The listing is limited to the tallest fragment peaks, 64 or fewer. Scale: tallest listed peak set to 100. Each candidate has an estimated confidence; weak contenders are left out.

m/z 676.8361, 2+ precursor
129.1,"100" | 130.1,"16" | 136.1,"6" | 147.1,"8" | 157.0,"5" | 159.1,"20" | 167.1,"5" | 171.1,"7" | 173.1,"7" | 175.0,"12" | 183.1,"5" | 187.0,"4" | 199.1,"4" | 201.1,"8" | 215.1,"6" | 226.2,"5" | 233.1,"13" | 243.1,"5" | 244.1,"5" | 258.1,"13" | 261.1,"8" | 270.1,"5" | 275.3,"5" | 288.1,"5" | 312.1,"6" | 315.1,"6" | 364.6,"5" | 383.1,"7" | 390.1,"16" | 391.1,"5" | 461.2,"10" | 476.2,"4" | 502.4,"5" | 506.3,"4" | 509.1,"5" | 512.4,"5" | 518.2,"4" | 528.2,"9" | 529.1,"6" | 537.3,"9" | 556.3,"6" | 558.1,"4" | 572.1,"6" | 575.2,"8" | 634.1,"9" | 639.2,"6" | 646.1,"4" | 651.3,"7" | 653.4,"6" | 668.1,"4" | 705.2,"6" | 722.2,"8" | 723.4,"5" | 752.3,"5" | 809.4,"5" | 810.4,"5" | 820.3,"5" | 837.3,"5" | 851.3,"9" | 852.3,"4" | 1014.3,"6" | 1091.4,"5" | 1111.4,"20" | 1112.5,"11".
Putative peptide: AK[Acetyl]PYEFNWQK (toss-up, 60%) or [Acetyl]-AKPYEFNWQK (long shot, 35%)
The doubt is over which residue is modified.
Fragment assignments for the leading candidate: y1+ 147.1; y3+ 461.2; y4+ 575.2; y5+ 722.2; y6+ 851.3; y7+ 1014.3; y8+ 1111.4; y8++ 556.3; b6++ 390.1; y1-H2O+ 129.1; y2-NH3+ 258.1; y4-NH3+ 558.1; y5-NH3+ 705.2; immonium Y 136.1; immonium W 159.1; y6+ isotope 852.3; y8+ isotope 1112.5

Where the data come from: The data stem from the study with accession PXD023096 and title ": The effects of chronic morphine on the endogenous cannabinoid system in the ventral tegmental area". Species of origin: Rattus norvegicus. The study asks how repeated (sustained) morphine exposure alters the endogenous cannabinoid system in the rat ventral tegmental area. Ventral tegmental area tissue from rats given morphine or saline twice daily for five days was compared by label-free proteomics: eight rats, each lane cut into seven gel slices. Ventral tegmental area tissue was lysed in RIPA buffer; 100 µg protein was run on SDS-PAGE, each lane cut into 7 slices, in-gel trypsin digested and C18 desalted. NanoLC-ESI-MS/MS in positive mode on an Orbitrap Fusion Lumos; label-free quantification in Progenesis QI. Sample details: strain: Sprague Dawley; material: ventral tegmental area tissue; extract: RIPA lysate, SDS-PAGE in-gel trypsin digest. MS/MS acquired on Orbitrap Fusion Lumos. Fragment masses are of low resolution, good to about 0.5 m/z.